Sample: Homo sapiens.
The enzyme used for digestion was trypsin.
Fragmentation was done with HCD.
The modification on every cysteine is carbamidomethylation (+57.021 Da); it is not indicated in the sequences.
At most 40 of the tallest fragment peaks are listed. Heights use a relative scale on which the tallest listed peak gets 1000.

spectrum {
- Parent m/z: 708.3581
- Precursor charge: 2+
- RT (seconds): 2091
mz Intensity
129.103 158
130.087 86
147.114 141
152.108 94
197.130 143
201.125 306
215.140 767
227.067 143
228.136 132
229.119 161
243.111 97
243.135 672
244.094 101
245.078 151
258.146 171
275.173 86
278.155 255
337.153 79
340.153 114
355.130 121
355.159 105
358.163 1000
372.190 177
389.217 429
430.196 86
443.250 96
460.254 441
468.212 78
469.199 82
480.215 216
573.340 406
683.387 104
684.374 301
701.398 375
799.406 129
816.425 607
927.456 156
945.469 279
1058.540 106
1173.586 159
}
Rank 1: LEDLEN(deam)QLANQK
P(correct): 98%
Not ruled out: -
PTMs: deamidation on N6
Theoretical neutral mass: 1414.6940 Da
Explained intensity: 82%
Bond coverage: 10 of 11
Order not shown by the fragments: L1-E2
Explained peaks: y1-H2O 129.10, y1-NH3 130.09, y1 147.11, int. DL-CO 201.13, a2 215.14, int. ED-H2O 227.07, int. DL 229.12, int. NQ 243.11, b2 243.14, int. N(deam)Q 244.09, int. ED 245.08, y2-NH3 258.15, y2 275.17, b3-H2O 340.15, b3 358.16, y3-NH3 372.19, y3 389.22, y4 460.25, y5 573.34, y6-NH3 684.37, y6 701.40, y7-NH3 799.41, y7 816.43, y8-H2O 927.46, y8 945.47, y10 1173.59